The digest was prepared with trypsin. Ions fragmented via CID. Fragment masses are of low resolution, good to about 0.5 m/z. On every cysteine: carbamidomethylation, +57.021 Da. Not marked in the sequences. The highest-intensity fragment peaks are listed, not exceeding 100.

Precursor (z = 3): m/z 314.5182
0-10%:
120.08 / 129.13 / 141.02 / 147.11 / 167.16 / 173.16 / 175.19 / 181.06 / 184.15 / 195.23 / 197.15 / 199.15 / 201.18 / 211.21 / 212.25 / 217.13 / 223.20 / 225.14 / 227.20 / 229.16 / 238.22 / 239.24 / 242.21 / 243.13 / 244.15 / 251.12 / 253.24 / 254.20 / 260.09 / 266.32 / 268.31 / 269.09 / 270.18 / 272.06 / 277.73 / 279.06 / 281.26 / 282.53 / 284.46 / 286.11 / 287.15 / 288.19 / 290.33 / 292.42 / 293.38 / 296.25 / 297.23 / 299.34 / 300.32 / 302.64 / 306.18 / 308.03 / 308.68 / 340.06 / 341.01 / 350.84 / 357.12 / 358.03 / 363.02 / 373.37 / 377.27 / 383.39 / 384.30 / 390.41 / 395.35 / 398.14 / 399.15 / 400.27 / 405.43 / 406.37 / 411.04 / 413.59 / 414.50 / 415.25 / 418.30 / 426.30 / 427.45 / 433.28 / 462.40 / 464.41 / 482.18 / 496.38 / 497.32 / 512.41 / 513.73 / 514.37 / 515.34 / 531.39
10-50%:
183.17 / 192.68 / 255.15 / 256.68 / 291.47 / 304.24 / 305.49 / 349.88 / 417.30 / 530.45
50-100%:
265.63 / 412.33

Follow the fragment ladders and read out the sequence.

Charge 3+ and m/z 314.5182 put the neutral mass of the precursor at 940.533 Da.

y series read C-terminus first; origin at water plus a proton (19.018):
y1 175.19: +156.17 = R
y2 304.24: +129.05 = E
y3 433.28: +129.04 = E
y4 530.45: +97.17 = P
Last y ion to whole peptide (MH+): 411.09 = a stretch of undetermined residues

b series, reading in from the N-terminus, initial value a proton (1.007):
b2 242.21: +241.20 = a gap that fits K/Q + L/I (order open)
b3 299.34: +57.13 = G
b4 412.33: +112.99 = L/I

Putting the steps together: <241.20>GLPEER. This is not a full sequence. Any L could be I.

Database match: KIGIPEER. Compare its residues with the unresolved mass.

The gap of 241.20 is KI, calculated 241.179.
The whole peptide comes to 940.534 Da, against 940.533 measured.

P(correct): 0.98
Labelled peaks:
265.63,y4^2
412.33,b4
530.45,y4
255.15,b5^2
304.24,y2
433.28,y3
308.68,precursor-H2O^3
531.39,y4 M+1
299.34,b3
242.21,b2
175.19,y1